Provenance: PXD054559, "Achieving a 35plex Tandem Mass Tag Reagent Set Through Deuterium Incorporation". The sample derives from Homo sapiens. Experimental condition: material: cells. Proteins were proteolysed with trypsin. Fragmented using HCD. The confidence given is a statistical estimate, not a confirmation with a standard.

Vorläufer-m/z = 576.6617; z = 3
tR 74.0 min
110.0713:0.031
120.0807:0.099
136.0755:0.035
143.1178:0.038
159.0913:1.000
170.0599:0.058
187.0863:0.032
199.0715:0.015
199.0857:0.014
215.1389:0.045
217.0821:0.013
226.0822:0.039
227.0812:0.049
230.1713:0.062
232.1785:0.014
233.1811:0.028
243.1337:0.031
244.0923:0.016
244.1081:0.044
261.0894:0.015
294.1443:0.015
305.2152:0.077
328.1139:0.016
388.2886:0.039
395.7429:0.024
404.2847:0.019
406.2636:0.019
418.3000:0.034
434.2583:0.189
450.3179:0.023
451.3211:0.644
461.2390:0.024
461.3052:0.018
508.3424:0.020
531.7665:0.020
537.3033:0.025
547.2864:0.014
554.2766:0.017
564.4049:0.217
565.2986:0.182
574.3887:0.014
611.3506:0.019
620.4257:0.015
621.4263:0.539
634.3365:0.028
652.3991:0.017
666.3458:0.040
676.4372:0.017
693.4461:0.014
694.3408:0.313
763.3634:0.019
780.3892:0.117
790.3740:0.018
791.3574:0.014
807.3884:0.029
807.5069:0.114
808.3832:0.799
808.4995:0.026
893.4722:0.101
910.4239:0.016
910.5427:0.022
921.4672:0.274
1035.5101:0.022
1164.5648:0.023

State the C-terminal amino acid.
Lysine (K)

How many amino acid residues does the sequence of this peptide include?
Its length is 9 residues.

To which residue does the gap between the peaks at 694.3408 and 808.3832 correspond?
The gap amounts to 114.0424; the matching residue is asparagine (N) at residue mass 114.0429.

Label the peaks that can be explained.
{"imm W": 159.0913, "internal-EN-18": 226.0822, "internal-EN": 244.0923, "internal-WG": 244.1081, "internal-ME": 261.0894, "cleaved tag": 305.2152, "y4-17^2+": 395.7429, "a1": 406.2636, "b1": 434.2583, "y1": 451.3211, "a2": 537.3033, "b2-18": 547.2864, "y2": 564.4049, "b2": 565.2986, "y3": 621.4263, "a3": 666.3458, "b3": 694.3408, "a4": 780.3892, "b4-18": 790.3740, "b4-17": 791.3574, "y4": 807.5069, "b4": 808.3832, "a5": 893.4722, "b5": 921.4672, "b7": 1164.5648}

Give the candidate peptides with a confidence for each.
(+304.21)-EMENLWGIK(+304.21) (confidence 99%)